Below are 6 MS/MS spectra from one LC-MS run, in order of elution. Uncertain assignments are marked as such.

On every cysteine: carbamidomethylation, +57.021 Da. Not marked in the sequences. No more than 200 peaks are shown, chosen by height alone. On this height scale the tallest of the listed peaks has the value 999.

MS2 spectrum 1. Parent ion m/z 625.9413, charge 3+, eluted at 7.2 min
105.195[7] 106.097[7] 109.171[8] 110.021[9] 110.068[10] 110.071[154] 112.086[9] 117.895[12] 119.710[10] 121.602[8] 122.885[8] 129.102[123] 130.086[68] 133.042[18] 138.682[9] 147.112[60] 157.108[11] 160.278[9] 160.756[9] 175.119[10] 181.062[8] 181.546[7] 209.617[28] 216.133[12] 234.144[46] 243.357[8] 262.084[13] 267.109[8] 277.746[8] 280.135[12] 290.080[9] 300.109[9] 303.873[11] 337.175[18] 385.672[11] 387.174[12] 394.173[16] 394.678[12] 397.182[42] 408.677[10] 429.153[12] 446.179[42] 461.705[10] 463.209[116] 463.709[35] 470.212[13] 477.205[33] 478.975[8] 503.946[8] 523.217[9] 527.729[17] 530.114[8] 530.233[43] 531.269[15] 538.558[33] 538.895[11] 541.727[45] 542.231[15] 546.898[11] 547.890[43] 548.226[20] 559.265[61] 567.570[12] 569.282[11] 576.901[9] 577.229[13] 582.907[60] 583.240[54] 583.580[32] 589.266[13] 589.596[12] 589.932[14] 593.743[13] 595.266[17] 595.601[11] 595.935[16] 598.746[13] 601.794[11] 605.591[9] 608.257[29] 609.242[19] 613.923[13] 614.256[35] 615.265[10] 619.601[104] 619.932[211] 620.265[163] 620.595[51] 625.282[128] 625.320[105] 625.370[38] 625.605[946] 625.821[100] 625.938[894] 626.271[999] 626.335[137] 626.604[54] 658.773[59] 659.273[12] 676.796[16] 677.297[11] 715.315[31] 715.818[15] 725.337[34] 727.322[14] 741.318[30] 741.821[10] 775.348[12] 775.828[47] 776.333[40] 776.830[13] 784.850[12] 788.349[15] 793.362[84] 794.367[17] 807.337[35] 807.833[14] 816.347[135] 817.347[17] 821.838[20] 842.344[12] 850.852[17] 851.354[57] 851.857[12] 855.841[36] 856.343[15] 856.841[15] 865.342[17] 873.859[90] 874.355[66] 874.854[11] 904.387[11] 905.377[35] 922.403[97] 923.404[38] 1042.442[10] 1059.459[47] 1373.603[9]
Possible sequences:
#1 CERLPCHENRECSK as its M+1 isotope, almost certain
Ions assigned:
  147.112 y1
  234.144 y2
  394.173 y3
  523.217 y4
  793.362 y6
  397.182 y6++
  922.403 y7
  461.705 y7++
  1059.459 y8
  530.233 y8++
  658.773 y10++
  715.315 y11++
  290.080 b2
  446.179 b3
  559.265 b4
  280.135 b4++
  816.347 b6
  408.677 b6++
  477.205 b7++
  541.727 b8++
  598.746 b9++
  676.796 b10++
  741.318 b11++
  129.102 y1-H2O
  130.086 y1-NH3
  216.133 y2-H2O
  775.348 y6-H2O
  904.387 y7-H2O
  905.377 y7-NH3
  1042.442 y8-NH3
  784.850 y12-NH3++
  429.153 b3-NH3
  855.841 b13-H2O++
  133.042 a1
  262.084 a2
  531.269 a4
  788.349 a6
  619.601 precursor-H2O+++
  619.932 precursor-NH3+++
  625.605 precursor+++
  267.109 internal-HE
  110.071 imm. H
  112.086 imm. R-NH3
  542.231 b8++ iso1
  620.265 precursor-NH3+++ iso1
  620.595 precursor-NH3+++ iso2
  625.938 precursor+++ iso1
  626.271 precursor+++ iso2
  626.604 precursor+++ iso3
  659.273 y10++ iso1
  677.297 b10++ iso1
  715.818 y11++ iso1
  741.821 b11++ iso1
  794.367 y6 iso1
  817.347 b6 iso1
  856.343 b13-H2O++ iso1
  856.841 b13-H2O++ iso2
  923.404 y7 iso1

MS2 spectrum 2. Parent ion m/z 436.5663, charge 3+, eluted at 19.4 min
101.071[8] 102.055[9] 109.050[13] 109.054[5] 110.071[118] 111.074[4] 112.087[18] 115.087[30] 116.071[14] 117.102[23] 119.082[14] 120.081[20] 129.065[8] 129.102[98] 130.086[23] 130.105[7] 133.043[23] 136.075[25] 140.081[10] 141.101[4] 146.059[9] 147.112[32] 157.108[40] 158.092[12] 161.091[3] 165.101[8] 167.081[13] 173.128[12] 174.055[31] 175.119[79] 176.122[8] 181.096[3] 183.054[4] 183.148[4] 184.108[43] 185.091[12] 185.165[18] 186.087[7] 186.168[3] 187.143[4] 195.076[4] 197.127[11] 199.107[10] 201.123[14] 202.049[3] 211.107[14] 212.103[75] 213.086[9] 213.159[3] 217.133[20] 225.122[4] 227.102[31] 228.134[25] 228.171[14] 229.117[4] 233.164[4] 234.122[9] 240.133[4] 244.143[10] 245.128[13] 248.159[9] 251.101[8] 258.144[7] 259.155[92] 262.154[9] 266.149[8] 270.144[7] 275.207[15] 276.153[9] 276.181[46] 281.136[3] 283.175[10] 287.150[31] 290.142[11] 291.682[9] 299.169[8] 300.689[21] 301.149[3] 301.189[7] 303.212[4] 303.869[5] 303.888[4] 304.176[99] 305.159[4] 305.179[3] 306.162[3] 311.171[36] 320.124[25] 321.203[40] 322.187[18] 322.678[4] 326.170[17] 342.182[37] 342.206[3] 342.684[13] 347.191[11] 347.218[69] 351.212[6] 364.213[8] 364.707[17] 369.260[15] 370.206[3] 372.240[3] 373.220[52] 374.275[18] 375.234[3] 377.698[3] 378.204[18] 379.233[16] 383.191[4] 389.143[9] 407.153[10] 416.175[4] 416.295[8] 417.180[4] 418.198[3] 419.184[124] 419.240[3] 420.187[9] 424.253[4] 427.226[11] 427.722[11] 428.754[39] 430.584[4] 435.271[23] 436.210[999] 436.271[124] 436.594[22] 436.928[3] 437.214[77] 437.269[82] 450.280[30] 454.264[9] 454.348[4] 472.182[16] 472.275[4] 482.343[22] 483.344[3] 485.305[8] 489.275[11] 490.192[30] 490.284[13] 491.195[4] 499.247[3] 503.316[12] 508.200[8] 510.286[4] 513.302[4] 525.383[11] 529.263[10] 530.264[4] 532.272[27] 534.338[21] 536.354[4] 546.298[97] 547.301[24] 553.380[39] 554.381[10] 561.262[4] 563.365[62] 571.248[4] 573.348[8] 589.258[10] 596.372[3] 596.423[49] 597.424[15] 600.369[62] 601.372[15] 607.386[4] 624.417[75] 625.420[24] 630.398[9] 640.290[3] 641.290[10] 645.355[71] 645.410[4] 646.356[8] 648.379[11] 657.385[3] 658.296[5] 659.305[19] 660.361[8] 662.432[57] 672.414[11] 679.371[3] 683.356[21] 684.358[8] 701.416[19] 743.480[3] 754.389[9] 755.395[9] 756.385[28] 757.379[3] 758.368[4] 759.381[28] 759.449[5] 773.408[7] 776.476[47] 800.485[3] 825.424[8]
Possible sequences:
#1 TW[Dioxidation]STVTPEVKK, about even
Ions assigned:
  147.112 y1
  275.207 y2
  374.275 y3
  503.316 y4
  600.369 y5
  300.689 y5++
  701.416 y6
  351.212 y6++
  800.485 y7
  320.124 b2
  407.153 b3
  508.200 b4
  129.102 y1-H2O
  130.086 y1-NH3
  485.305 y4-H2O
  291.682 y5-H2O++
  342.206 y6-H2O++
  389.143 b3-H2O
  490.192 b4-H2O
  589.258 b5-H2O
  102.055 imm. E
  130.105 y1-H2O iso1
  301.189 y5++ iso1
  491.195 b4-H2O iso1
  601.372 y5 iso1

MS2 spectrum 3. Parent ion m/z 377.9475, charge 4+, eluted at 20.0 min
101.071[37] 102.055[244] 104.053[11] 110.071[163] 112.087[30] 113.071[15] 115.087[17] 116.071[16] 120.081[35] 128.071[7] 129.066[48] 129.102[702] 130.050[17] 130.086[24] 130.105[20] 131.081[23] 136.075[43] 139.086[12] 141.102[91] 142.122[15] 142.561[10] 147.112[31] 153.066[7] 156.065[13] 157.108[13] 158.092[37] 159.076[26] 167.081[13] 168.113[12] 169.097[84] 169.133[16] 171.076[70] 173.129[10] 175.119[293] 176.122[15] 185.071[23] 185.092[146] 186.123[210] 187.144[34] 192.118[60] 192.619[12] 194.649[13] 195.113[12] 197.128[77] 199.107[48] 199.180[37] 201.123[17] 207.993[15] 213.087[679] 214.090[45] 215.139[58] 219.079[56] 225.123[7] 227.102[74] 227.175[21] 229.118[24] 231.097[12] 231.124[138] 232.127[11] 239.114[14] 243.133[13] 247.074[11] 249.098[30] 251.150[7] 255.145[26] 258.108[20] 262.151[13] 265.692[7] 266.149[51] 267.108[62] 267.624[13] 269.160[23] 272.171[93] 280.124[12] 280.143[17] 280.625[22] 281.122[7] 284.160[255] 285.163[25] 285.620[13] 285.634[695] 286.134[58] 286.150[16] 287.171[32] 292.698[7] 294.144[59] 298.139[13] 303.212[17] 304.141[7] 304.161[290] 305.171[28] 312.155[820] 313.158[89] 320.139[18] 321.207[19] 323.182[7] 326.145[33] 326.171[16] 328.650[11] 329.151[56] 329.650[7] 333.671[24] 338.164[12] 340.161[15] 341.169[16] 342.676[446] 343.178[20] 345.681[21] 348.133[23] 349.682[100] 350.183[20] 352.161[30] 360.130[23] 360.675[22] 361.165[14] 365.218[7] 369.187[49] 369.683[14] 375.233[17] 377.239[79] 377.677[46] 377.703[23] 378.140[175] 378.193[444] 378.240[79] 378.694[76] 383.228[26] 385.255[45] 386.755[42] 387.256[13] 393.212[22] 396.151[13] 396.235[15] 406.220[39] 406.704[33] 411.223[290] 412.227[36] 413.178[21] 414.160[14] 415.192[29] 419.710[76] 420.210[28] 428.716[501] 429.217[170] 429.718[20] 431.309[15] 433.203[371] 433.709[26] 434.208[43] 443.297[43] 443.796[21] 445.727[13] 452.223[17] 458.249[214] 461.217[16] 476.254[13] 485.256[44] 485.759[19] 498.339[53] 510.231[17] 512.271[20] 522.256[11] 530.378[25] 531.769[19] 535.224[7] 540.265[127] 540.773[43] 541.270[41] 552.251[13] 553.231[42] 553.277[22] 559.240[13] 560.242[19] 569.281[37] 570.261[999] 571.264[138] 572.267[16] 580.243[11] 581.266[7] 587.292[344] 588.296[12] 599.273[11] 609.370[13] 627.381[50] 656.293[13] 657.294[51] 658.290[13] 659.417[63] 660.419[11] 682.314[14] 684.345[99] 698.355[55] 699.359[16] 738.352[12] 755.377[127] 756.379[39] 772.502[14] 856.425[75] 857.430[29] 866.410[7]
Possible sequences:
#1 KQNDIPNKFEM[Oxidation]K as its M+1 isotope, highly likely
Ions assigned:
  147.112 y1
  570.261 y4
  285.634 y4++
  698.355 y5
  349.682 y5++
  406.704 y6++
  569.281 y9++
  129.102 y1-H2O
  130.086 y1-NH3
  552.251 y4-H2O
  553.231 y4-NH3
  341.169 y5-NH3++
  120.081 b2-H2O++
  101.071 imm. Q
  102.055 imm. E
  104.053 imm. M
  130.105 y1-H2O iso1
  286.134 y4++ iso1
  350.183 y5++ iso1
  571.264 y4 iso1
  572.267 y4 iso2
  699.359 y5 iso1

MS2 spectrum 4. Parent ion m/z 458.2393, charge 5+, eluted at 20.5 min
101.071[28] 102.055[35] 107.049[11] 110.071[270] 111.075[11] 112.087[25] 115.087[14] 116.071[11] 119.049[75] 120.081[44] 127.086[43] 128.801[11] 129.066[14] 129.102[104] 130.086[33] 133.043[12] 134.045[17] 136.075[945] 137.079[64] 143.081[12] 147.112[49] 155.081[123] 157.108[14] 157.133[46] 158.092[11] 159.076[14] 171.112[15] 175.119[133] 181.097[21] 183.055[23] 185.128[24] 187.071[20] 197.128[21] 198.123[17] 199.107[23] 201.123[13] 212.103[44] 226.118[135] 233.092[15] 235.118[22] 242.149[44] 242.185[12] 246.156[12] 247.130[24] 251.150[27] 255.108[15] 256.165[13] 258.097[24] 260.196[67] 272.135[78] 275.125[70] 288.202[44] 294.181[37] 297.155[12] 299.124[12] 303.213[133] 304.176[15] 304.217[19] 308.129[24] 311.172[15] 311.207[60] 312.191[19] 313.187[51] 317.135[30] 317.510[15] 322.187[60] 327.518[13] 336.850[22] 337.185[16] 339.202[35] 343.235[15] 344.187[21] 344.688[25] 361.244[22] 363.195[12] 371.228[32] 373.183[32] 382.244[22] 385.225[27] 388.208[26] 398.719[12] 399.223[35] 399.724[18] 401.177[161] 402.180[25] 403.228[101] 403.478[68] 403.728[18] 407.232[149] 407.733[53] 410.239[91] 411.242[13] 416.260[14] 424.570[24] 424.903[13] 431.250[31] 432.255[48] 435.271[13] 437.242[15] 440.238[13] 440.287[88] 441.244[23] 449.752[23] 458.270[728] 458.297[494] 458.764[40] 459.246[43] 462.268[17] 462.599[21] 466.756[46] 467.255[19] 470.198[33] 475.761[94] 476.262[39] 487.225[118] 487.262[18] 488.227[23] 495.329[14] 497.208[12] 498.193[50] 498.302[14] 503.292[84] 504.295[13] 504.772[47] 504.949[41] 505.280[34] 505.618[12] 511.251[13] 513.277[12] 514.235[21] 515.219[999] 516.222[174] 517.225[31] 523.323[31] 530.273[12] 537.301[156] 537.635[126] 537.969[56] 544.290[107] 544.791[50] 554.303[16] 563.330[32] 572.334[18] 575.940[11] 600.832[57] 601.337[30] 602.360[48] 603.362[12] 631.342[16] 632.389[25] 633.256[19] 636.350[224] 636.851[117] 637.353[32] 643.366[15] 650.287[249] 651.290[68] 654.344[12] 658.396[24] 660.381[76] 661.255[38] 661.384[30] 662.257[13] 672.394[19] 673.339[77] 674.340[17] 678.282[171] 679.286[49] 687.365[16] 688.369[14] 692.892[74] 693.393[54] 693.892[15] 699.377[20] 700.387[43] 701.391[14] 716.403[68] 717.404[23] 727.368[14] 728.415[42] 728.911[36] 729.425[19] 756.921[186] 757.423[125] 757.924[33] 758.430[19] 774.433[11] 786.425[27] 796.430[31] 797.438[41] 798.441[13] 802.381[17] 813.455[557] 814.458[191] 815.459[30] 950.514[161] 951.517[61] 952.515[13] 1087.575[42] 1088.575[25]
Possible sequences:
#1 RDQ[Deamidated]NYPGAIAIHHPNVAEKR, more likely than not
#2 RDQN[Deamidated]YPGAIAIHHPNVAEKR, less likely
Positional isomers that this scan does not fully resolve.
Ions assigned, assuming the first:
  175.119 y1
  303.213 y2
  432.255 y3
  503.292 y4
  602.360 y5
  716.403 y6
  813.455 y7
  407.232 y7++
  950.514 y8
  475.761 y8++
  317.510 y8+++
  1087.575 y9
  544.290 y9++
  363.195 y9+++
  600.832 y10++
  636.350 y11++
  424.570 y11+++
  692.892 y12++
  462.268 y12+++
  728.415 y13++
  756.921 y14++
  504.949 y14+++
  537.301 y15+++
  272.135 b2
  401.177 b3
  515.219 b4
  678.282 b5
  157.108 y1-H2O
  158.092 y1-NH3
  699.377 y6-NH3
  796.430 y7-NH3
  398.719 y7-NH3++
  466.756 y8-H2O++
  255.108 b2-NH3
  497.208 b4-H2O
  498.193 b4-NH3
  661.255 b5-NH3
  373.183 a3
  487.225 a4
  650.287 a5
  101.071 internal-GA-CO
  127.086 internal-PG-CO
  129.066 internal-GA
  155.081 internal-PG
  157.133 internal-AI-CO
  171.112 internal-VA
  185.128 internal-AI
  212.103 internal-PN
  226.118 internal-PGA
  235.118 internal-HP
  242.149 internal-GAI
  247.130 internal-HH-CO
  251.150 internal-IH
  256.165 internal-AIA
  275.125 internal-HH
  311.172 internal-PNV
  313.187 internal-GAIA
  322.187 internal-AIH
  339.202 internal-PGAI
  388.208 internal-IHH
  410.239 internal-PGAIA
  435.271 internal-IAIH
  459.246 internal-AIHH
  511.251 internal-PNVAE
  523.323 internal-PGAIAI
  102.055 imm. E
  110.071 imm. H
  112.087 imm. R-NH3
  136.075 imm. Y
  111.075 imm. H iso1
  137.079 imm. Y iso1
  304.217 y2 iso1
  402.180 b3 iso1
  407.733 y7++ iso1
  411.242 internal-PGAIA iso1
  424.903 y11+++ iso1
  462.599 y12+++ iso1
  467.255 y8-H2O++ iso1
  476.262 y8++ iso1
  488.227 a4 iso1
  504.295 y4 iso1
  505.280 y14+++ iso1
  505.618 y14+++ iso2
  516.222 b4 iso1
  517.225 b4 iso2
  537.635 y15+++ iso1
  537.969 y15+++ iso2
  544.791 y9++ iso1
  601.337 y10++ iso1
  603.362 y5 iso1
  636.851 y11++ iso1
  637.353 y11++ iso2
  651.290 a5 iso1
  662.257 b5-NH3 iso1
  679.286 b5 iso1
  693.393 y12++ iso1
  693.892 y12++ iso2
  717.404 y6 iso1
  728.911 y13++ iso1
  757.423 y14++ iso1
  757.924 y14++ iso2
  758.430 y14++ iso3
  814.458 y7 iso1
  815.459 y7 iso2
  951.517 y8 iso1
  952.515 y8 iso2
  1088.575 y9 iso1

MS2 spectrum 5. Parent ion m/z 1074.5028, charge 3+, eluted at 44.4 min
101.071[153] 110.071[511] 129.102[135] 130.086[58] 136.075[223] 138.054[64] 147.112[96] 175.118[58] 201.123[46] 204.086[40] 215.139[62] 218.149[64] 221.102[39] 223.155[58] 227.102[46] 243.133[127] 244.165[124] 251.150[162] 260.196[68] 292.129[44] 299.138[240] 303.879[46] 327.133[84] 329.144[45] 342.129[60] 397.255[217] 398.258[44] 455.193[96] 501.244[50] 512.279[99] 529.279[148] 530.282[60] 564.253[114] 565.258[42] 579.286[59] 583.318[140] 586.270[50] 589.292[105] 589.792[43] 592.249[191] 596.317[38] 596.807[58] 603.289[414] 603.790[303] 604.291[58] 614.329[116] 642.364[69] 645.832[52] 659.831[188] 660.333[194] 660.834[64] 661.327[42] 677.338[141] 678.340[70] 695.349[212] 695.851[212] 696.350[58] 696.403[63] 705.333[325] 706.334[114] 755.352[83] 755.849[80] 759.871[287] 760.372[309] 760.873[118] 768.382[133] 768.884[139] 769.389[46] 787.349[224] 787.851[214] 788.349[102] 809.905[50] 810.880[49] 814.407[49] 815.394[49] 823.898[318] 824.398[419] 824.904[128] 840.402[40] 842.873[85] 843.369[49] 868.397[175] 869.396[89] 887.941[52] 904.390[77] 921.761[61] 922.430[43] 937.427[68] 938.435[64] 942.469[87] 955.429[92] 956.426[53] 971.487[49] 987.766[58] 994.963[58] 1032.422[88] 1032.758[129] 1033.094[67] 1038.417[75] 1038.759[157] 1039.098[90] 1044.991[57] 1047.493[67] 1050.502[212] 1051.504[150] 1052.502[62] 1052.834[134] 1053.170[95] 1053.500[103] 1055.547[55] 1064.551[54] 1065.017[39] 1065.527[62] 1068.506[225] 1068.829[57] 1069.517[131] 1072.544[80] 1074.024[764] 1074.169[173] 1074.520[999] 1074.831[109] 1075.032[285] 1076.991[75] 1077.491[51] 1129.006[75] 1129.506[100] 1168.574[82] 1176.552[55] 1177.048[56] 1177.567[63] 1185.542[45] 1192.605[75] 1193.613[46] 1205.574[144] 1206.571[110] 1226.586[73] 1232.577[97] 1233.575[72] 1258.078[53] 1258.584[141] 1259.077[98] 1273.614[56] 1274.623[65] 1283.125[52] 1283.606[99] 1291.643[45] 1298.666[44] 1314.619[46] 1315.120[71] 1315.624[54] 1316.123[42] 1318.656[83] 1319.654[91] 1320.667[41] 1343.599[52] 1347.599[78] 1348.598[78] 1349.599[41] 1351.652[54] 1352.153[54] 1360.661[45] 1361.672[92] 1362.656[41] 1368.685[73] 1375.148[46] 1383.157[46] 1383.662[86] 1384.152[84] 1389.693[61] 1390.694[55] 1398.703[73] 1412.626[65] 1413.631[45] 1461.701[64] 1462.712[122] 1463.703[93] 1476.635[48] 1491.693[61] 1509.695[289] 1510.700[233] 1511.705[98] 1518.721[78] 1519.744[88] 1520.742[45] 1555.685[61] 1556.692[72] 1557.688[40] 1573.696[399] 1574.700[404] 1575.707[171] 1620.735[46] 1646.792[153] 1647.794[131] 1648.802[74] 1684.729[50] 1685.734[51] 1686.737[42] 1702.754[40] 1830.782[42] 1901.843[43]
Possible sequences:
#1 YYQHLYSIHLAEQPEDCTM[Oxidation]QLADHIK as its M+2 isotope, almost certain
Ions assigned:
  147.112 y1
  260.196 y2
  397.255 y3
  512.279 y4
  583.318 y5
  696.403 y6
  971.487 y8
  1072.544 y9
  1232.577 y10
  1347.599 y11
  1476.635 y12
  1573.696 y13
  787.349 y13++
  1830.782 y15
  1901.843 y16
  1176.552 y20++
  1258.078 y21++
  1314.619 y22++
  1383.157 y23++
  327.133 b2
  455.193 b3
  592.249 b4
  705.333 b5
  868.397 b6
  955.429 b7
  1068.506 b8
  1205.574 b9
  603.289 b9++
  1318.656 b10
  659.831 b10++
  1389.693 b11
  695.349 b11++
  1518.721 b12
  759.871 b12++
  1646.792 b13
  823.898 b13++
  129.102 y1-H2O
  130.086 y1-NH3
  1168.574 y10-CH4SO
  1283.606 y11-CH4SO
  1509.695 y13-CH4SO
  1555.685 y13-H2O
  755.352 y13-CH4SO++
  1684.729 y14-NH3
  842.873 y14-NH3++
  937.427 b7-H2O
  1050.502 b8-H2O
  815.394 b13-NH3++
  299.138 a2
  564.253 a4
  677.338 a5
  840.402 a6
  1052.502 precursor-CH4SO+++
  201.123 internal-SI
  223.155 internal-HL-CO
  227.102 internal-PE
  251.150 internal-HL
  292.129 internal-YQ
  329.144 internal-AEQ
  342.129 internal-PED
  501.244 internal-HLYS
  101.071 imm. Q
  110.071 imm. H
  136.075 imm. Y
  398.258 y3 iso1
  565.258 a4 iso1
  603.790 b9++ iso1
  604.291 b9++ iso2
  660.333 b10++ iso1
  660.834 b10++ iso2
  678.340 a5 iso1
  695.851 b11++ iso1
  696.350 b11++ iso2
  706.334 b5 iso1
  755.849 y13-CH4SO++ iso1
  760.372 b12++ iso1
  760.873 b12++ iso2
  787.851 y13++ iso1
  788.349 y13++ iso2
  824.398 b13++ iso1
  824.904 b13++ iso2
  843.369 y14-NH3++ iso1
  869.396 b6 iso1
  938.435 b7-H2O iso1
  956.426 b7 iso1
  1051.504 b8-H2O iso1
  1052.834 precursor-CH4SO+++ iso1
  1053.170 precursor-CH4SO+++ iso2
  1053.500 precursor-CH4SO+++ iso3
  1069.517 b8 iso1
  1177.048 y20++ iso1
  1206.571 b9 iso1
  1233.575 y10 iso1
  1258.584 y21++ iso1
  1259.077 y21++ iso2
  1315.120 y22++ iso1
  1315.624 y22++ iso2
  1316.123 y22++ iso3
  1319.654 b10 iso1
  1320.667 b10 iso2
  1348.598 y11 iso1
  1349.599 y11 iso2
  1383.662 y23++ iso1
  1384.152 y23++ iso2
  1390.694 b11 iso1
  1510.700 y13-CH4SO iso1
  1511.705 y13-CH4SO iso2
  1556.692 y13-H2O iso1
  1557.688 y13-H2O iso2
  1574.700 y13 iso1
  1575.707 y13 iso2
  1647.794 b13 iso1
  1648.802 b13 iso2
  1685.734 y14-NH3 iso1
  1686.737 y14-NH3 iso2

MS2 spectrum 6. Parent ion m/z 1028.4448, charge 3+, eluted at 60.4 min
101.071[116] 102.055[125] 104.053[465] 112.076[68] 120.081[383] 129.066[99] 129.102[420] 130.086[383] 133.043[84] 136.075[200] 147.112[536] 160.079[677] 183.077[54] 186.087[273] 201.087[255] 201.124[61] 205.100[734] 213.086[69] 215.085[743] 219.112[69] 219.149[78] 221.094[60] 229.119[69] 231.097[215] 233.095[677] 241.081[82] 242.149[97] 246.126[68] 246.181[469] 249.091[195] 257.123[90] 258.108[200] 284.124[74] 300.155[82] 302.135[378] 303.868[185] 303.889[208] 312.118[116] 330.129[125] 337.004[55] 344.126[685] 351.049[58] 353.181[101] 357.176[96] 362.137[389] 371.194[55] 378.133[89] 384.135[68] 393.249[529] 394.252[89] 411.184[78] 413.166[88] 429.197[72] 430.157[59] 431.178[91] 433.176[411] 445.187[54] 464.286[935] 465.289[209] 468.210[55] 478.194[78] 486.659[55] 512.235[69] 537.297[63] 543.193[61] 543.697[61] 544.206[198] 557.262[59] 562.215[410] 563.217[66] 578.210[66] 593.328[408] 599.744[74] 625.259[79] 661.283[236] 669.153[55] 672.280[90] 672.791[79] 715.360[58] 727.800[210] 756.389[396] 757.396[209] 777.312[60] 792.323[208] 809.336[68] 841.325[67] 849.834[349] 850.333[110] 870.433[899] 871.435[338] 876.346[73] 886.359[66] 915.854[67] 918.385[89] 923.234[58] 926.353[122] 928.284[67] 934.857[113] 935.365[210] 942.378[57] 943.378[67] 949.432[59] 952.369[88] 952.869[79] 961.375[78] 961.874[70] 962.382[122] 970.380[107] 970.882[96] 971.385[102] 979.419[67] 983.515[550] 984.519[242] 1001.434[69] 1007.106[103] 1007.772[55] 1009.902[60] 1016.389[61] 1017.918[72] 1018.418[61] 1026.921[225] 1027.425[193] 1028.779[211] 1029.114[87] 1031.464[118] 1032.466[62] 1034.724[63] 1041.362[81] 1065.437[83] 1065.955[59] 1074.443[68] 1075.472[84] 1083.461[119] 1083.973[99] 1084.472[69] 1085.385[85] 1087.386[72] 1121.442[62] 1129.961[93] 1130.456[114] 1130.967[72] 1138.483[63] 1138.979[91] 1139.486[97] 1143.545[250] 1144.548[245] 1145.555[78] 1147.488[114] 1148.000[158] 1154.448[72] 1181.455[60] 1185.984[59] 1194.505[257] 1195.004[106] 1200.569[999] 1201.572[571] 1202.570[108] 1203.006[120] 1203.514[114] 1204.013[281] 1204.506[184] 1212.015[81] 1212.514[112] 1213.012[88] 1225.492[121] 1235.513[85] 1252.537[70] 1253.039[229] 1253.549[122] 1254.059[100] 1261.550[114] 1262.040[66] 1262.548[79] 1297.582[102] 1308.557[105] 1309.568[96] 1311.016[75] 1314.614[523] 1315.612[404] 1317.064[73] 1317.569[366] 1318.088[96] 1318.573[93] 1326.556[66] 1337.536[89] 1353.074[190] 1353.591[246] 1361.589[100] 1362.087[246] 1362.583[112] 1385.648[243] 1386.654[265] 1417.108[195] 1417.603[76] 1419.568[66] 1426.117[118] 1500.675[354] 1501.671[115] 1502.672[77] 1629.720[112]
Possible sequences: no confident match

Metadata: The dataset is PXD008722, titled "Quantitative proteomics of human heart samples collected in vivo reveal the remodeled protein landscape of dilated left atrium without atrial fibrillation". The sample under study is from Homo sapiens. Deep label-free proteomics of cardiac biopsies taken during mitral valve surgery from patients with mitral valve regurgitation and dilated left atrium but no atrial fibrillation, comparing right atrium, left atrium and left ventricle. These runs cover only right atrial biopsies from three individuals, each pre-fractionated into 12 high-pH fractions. Tissue homogenized, TCA precipitated, reduced/alkylated, Lys-C/trypsin in-solution digest, C18 SepPak desalting, high-pH reversed-phase prefractionation into 12 fractions; nano-LC C18 1 h gradient, Q Exactive HF, positive ESI, data-dependent Top12 HCD. The proteins had been digested by trypsin. Frag. method: HCD.